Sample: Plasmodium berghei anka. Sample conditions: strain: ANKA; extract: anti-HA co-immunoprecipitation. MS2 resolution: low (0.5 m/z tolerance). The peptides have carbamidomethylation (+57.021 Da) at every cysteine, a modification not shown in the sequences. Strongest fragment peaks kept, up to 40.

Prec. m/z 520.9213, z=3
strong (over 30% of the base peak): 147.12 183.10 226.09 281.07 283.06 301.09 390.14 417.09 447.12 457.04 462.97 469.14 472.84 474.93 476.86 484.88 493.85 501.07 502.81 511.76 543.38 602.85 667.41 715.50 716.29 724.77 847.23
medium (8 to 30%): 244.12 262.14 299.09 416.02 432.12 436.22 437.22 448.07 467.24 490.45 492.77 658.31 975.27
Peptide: INETQKDN[Deamidated]NINEK
Match probability: 50%
Competing matches: INETQKDNN[Deamidated]INEK (confidence 40%); INETQ[Deamidated]KDNNINEK (confidence 5%)
The doubt is over which residue is modified.
Observed mass: 1559.742 Da
Peak labels, assuming the first: 147.12: y1+ | 390.14: y3+ | 472.84: b8++ | 602.85: y10++ | 658.31: y11-H2O++ | 667.41: y11++ | 724.77: y12++ | 847.23: y7+ | 975.27: y8+